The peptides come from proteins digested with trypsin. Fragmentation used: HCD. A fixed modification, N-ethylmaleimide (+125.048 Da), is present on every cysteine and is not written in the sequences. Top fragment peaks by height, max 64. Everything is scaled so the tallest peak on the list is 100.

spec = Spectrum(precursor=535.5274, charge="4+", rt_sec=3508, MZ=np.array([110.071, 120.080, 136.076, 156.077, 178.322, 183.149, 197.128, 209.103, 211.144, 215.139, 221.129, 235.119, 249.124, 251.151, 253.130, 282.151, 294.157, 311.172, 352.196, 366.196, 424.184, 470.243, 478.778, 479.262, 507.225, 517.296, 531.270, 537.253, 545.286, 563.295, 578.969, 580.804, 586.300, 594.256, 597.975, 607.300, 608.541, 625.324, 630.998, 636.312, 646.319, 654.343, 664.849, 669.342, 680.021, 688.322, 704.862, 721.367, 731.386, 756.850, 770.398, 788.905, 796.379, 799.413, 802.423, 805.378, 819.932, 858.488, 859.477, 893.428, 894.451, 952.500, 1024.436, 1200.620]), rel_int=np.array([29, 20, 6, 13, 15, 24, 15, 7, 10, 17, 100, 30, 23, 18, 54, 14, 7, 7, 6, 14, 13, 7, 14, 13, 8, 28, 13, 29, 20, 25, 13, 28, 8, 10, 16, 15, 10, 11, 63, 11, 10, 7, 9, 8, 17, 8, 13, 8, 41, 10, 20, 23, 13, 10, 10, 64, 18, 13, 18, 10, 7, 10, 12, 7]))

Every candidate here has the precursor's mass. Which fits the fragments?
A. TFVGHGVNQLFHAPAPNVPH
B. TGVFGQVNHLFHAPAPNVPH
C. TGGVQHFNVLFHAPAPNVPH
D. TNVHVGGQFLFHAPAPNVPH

Pick A, TFVGHGVNQLFHAPAPNVPH. b and y ions matched to peaks: 21 for A, 16 for B, 15 for C and 15 for D.

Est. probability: 99%
Assignments:
110.071: H immonium
120.080: F immonium
156.077: y1
197.128: VP internal
209.103: HA internal
221.129: a2
235.119: y2-H2O
249.124: b2
253.130: y2
282.151: y5++
294.157: VGH internal
311.172: PNV internal
352.196: y3
366.196: y7++
470.243: y9++
479.262: PAPNV internal
531.270: precursor-NH3++++
563.295: y5
578.969: y16+++
597.975: y17+++
630.998: y18+++
669.342: b12++
680.021: y19+++
704.862: b13++
721.367: y13++
731.386: y7
788.905: b15++
799.413: y15++
802.423: y8
894.451: b17++
1200.620: b11